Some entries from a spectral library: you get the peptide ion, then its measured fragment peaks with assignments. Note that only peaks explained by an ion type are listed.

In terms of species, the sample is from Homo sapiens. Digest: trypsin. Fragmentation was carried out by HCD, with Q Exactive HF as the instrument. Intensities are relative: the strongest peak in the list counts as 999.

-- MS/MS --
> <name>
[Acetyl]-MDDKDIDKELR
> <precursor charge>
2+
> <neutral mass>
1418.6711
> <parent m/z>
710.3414
"m/z","RelativeIntensity","annotation"
"146.063","239","a1"
"174.058","353","b1"
"175.119","572","y1"
"244.129","219","int DK"
"288.203","802","y2"
"289.085","161","b2"
"417.244","162","y3"
"508.790","591","y8^2"
"545.341","670","y4"
"566.303","412","y9^2"
"623.817","370","y10^2"
"647.234","388","b5"
"660.367","474","y5"
"701.335","229","prec-H2O^2"
"701.838","234","prec-H2O^2 13C"
"773.451","505","y6"
"875.343","189","b7"
"888.478","999","y7"
"1016.571","154","y8"
"1246.626","148","y10"
P(correct): 0.99

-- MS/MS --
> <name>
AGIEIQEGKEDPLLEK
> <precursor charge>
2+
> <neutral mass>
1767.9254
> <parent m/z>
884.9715
"m/z","RelativeIntensity","annotation"
"129.102","357","y1-H2O"
"130.086","187","y1-NH3"
"147.113","308","y1"
"242.150","338","b3"
"258.145","220","y2-H2O"
"276.156","200","y2"
"343.197","156","a4"
"371.192","587","b4"
"389.239","217","y3"
"599.376","999","y5"
"699.874","127","y12^2"
"1028.559","318","y9"
"1157.603","245","y10"
"1170.564","451","b11"
"1268.641","156","y11-NH3"
"1285.662","150","y11"
P(correct): 0.99